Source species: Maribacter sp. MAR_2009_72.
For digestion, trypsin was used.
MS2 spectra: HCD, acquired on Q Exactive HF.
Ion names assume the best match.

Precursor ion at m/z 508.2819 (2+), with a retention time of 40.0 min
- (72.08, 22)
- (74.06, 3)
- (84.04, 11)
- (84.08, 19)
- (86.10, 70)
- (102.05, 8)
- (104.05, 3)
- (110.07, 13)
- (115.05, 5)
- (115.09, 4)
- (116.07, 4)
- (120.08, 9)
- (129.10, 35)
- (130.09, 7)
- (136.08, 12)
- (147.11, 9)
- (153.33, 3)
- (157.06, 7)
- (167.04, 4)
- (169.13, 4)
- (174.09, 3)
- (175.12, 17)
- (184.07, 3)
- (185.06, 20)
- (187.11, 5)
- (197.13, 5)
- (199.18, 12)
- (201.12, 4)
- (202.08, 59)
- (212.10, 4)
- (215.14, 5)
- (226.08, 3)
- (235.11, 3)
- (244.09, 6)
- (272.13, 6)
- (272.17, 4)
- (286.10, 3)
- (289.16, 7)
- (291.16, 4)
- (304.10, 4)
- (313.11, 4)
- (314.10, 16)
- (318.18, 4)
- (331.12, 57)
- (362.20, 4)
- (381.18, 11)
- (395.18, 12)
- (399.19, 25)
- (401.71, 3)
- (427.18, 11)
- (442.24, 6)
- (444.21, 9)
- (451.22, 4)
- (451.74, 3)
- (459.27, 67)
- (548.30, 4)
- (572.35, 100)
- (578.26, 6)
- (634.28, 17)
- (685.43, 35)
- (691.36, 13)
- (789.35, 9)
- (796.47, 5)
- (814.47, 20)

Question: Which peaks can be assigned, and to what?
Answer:
175.12: y1
289.16: y2
459.27: y4
572.35: y5
685.43: y6
814.47: y7
202.08: b2
331.12: b3
444.21: b4
272.13: y2-NH3
442.24: y4-NH3
796.47: y7-H2O
184.07: b2-H2O
185.06: b2-NH3
313.11: b3-H2O
314.10: b3-NH3
427.18: b4-NH3
174.09: a2
226.08: int. NE-H2O
244.09: int. NE
84.04: E-H2O immonium
86.10: L/I immonium
102.05: E immonium

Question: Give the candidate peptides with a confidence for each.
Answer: SNEILGLNR
Match confidence: high, 99%

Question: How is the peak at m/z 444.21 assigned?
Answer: The peak at m/z 444.21 is the ion b4, which here means the first 4 residues (SNEI), charge 1+.

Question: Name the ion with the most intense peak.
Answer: The peak at m/z 572.35 is the ion y5, which here means the last 5 residues (LGLNR), charge 1+.

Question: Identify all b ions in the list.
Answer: b2, b3 and b4.